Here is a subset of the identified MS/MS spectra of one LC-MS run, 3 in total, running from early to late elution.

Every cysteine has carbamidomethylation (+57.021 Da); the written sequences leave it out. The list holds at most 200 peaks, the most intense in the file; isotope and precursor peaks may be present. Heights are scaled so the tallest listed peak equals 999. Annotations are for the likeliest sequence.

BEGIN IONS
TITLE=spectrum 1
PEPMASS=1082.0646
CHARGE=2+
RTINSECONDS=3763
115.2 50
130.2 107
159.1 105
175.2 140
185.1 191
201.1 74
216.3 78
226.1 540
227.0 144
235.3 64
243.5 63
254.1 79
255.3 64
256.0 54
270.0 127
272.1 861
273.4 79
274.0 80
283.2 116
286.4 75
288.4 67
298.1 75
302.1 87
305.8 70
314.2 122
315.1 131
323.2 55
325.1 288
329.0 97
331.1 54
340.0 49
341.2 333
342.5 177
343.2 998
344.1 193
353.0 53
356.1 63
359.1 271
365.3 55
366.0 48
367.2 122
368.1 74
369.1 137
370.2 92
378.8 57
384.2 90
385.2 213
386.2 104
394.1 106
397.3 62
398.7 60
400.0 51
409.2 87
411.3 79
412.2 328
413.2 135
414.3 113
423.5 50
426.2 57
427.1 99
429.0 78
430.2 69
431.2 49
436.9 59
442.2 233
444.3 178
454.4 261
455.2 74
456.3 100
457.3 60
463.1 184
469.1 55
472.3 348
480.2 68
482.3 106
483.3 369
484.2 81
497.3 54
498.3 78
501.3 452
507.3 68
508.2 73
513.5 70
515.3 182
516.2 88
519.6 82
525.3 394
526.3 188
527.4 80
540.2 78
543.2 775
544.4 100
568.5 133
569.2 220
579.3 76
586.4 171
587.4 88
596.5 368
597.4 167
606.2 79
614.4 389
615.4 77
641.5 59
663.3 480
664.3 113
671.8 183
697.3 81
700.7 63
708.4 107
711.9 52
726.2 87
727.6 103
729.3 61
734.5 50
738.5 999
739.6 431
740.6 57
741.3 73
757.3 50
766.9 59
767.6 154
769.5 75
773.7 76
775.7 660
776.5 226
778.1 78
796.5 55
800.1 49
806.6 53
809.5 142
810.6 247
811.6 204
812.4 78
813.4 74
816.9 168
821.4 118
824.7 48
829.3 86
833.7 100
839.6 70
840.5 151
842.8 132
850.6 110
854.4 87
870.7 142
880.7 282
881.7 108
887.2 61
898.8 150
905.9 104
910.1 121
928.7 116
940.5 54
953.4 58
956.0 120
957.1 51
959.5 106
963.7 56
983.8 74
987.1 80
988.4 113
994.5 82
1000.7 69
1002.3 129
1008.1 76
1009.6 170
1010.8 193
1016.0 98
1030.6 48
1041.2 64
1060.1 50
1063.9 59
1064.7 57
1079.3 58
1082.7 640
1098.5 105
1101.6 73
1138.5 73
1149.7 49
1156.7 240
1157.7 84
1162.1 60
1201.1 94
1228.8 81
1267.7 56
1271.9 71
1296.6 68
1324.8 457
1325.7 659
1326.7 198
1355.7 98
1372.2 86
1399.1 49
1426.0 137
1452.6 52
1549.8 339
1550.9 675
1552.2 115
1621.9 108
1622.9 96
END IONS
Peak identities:
175.2 → y1 +R
442.2 → y4 +VAP
641.5 → y6 +QA
738.5 → y7 +P
809.5 → y8 +A
1009.6 → y10 +EA
1156.7 → y11 +F
1324.8 → y13 +PA
663.3 → y13^2+
1549.8 → y15 +PQ
775.7 → y15^2+
159.1 → b2 +SA
472.3 → b5 +IAE
543.2 → b6 +A
614.4 → b7 +A
1138.5 → y11-H2O
525.3 → b6-H2O
821.4 → b9-H2O
444.3 → a5
515.3 → a6
586.4 → a7
272.1 → b3 or y2
343.2 → y3 or b4
544.4 → b6 isotope
615.4 → b7 isotope
739.6 → y7 isotope
1157.7 → y11 isotope
Proposed peptide: SAIAEAAPQPAFEAAPQAVAPR
Assignment confidence: confident, 99%
Alternative assignments: none close
Elemental formula: C96H151N27O30 | Cleavages seen: 12 of 21 | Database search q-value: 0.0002 | Measured neutral mass: 2162.115 Da

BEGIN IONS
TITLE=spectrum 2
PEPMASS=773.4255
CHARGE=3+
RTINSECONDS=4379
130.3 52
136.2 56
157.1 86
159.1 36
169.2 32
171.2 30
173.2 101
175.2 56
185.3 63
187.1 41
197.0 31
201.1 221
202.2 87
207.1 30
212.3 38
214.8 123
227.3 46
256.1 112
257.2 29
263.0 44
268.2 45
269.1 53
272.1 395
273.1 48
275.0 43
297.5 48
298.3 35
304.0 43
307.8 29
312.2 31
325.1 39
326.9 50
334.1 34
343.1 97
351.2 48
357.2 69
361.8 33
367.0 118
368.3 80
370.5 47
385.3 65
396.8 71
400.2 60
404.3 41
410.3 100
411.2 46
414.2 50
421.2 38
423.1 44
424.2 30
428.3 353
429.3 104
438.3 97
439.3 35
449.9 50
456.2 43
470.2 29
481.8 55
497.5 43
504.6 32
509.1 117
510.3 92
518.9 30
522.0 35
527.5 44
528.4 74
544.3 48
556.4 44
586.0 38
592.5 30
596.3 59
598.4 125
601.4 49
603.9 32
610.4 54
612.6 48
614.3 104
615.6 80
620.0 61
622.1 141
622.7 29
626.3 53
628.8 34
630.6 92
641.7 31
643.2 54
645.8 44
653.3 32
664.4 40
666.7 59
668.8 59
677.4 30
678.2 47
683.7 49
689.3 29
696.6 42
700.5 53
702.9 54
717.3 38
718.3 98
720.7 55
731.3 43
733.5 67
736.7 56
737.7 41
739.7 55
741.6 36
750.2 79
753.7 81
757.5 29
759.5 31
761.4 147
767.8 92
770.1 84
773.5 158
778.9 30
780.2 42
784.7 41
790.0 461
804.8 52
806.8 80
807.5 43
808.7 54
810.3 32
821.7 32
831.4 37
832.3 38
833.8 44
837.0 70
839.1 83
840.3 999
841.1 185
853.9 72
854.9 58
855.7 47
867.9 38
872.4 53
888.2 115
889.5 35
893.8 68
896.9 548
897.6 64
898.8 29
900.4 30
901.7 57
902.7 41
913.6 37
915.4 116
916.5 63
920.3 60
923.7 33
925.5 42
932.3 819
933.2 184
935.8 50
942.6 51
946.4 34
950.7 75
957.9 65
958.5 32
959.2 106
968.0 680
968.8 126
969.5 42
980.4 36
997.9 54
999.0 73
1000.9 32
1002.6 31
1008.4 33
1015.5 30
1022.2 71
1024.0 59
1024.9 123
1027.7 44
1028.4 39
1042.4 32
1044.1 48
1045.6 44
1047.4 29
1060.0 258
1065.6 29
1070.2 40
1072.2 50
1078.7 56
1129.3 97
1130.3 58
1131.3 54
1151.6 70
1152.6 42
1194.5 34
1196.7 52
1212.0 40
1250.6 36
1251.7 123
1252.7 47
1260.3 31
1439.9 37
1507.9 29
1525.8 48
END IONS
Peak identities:
175.2 → y1 +R
428.3 → y3 +PR
214.8 → y3^2+
614.3 → y5 +AD
761.4 → y14^2+
840.3 → y16^2+ +TG
896.9 → y17^2+ +I
598.4 → y17^3+
932.3 → y18^2+ +A
968.0 → y19^2+ +A
1060.0 → y21^2+ +AL
201.1 → b2 +SL
272.1 → b3 +A
385.3 → b4 +L
157.1 → y1-H2O
410.3 → y3-H2O
438.3 → b5-H2O
173.2 → a2
767.8 → p-H2O^3+
429.3 → y3 isotope
439.3 → b5-H2O isotope
Proposed peptide: SLALAAITGNAAHIIATDADPRR
Assignment confidence: confident, 99%
Alternative assignments: none close
Elemental formula: C99H168N32O32 | Cleavages seen: 10 of 22 | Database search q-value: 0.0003 | Measured neutral mass: 2317.255 Da

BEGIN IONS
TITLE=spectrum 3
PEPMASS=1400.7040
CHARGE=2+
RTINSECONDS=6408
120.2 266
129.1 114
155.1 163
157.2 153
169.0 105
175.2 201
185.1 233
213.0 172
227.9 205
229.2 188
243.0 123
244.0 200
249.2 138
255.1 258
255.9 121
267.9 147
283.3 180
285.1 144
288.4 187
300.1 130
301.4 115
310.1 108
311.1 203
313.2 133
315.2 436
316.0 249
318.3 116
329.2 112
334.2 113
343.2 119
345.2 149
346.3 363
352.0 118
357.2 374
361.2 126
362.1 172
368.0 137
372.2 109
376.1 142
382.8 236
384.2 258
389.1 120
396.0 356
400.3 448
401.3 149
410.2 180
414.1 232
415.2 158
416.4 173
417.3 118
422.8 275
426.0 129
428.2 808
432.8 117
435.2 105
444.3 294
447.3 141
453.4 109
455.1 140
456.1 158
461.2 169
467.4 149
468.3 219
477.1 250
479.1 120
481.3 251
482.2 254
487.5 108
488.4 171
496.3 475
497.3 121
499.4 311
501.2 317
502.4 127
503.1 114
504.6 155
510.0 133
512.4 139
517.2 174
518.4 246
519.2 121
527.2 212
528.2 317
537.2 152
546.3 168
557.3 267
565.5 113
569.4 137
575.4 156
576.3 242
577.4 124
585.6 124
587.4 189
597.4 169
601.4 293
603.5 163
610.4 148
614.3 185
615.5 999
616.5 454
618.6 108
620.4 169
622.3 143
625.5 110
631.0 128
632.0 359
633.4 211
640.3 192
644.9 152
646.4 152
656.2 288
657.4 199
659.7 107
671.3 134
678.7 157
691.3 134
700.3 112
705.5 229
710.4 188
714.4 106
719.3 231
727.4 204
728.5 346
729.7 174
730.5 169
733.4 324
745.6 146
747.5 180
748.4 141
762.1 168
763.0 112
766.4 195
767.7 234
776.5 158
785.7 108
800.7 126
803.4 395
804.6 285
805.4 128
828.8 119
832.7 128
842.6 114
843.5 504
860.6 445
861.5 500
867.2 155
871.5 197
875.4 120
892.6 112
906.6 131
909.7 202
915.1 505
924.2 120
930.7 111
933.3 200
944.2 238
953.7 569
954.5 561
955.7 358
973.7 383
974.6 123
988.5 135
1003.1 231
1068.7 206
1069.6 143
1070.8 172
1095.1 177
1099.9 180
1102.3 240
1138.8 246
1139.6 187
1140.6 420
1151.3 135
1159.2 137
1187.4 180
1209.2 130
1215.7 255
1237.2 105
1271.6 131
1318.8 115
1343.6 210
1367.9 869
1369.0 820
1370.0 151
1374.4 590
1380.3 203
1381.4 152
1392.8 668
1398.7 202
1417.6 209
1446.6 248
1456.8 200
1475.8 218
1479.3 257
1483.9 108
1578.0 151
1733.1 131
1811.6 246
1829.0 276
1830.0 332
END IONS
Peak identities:
175.2 → y1 +R
288.4 → y2 +L
345.2 → y3 +G
416.4 → y4 +A
487.5 → y5 +A
615.5 → y6 +Q
728.5 → y7 +I
953.7 → y10 +GPA
1068.7 → y11 +D
1367.9 → y14 +PMA
129.1 → b2 +AG
315.2 → b4 +AD
428.2 → b5 +I
527.2 → b6 +V
803.4 → b8 +EF
860.6 → b9 +G
973.7 → b10 +L
1070.8 → b11 +P
1318.8 → b13 +FT
157.2 → y1-H2O
842.6 → b9-H2O
400.3 → a5
499.4 → a6
120.2 → imm F
616.5 → y6 isotope
729.7 → y7 isotope
974.6 → b10 isotope
1069.6 → y11 isotope
1369.0 → y14 isotope
Proposed peptide: AGADIVEFGLPFTDPMADGPAIQAAGLR
Assignment confidence: confident, 99%
Alternative assignments: none close
Elemental formula: C125H194N32O39S | Cleavages seen: 19 of 27 | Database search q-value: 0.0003 | Measured neutral mass: 2799.393 Da

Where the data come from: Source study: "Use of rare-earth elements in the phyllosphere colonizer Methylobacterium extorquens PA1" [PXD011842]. The specimen is from Methylorubrum extorquens PA1. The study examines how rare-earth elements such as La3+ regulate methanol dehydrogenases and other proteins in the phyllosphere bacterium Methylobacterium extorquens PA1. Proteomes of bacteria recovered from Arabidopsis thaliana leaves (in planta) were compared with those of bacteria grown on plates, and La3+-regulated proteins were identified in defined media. Sample conditions: strain: PA1; material: bacterial cells. Digestion of the proteins employed trypsin. The mass spectrometer used was Orbitrap Fusion, with HCD as the fragmentation method. Fragments were measured at unit resolution, so match them within 0.5 m/z.